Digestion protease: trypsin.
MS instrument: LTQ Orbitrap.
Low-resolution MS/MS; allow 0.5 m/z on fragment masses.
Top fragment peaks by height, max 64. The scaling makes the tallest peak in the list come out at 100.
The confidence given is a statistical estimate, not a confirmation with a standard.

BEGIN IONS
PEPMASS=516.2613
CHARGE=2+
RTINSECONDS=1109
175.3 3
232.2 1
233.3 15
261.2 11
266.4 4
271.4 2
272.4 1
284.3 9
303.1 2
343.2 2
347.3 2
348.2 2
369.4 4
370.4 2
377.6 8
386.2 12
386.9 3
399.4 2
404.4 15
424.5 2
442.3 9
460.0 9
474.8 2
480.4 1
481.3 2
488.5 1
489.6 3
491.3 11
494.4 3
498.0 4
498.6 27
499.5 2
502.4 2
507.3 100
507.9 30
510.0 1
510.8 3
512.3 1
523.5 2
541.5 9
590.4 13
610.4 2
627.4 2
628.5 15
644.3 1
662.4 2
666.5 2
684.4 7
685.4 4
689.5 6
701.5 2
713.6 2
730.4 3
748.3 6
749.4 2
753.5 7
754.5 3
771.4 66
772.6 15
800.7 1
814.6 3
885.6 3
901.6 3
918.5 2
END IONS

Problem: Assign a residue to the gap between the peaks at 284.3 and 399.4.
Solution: The separation is 115.1, consistent with aspartate (D) at residue mass 115.0.

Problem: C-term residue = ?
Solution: K = lysine.

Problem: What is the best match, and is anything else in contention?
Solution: LFSGDIDHK
Estimated confidence: secure
Alternative assignments: none found

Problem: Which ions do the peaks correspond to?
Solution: 284.3: y2, 399.4: y3, 684.4: y6, 771.4: y7, 386.2: y7^2+, 460.0: y8^2+, 261.2: b2, 348.2: b3, 748.3: b7, 885.6: b8, 494.4: y4-H2O, 610.4: y5-NH3, 753.5: y7-H2O, 730.4: b7-H2O, 233.3: a2, 507.3: precursor-H2O^2+, 685.4: y6 isotope, 749.4: b7 isotope, 772.6: y7 isotope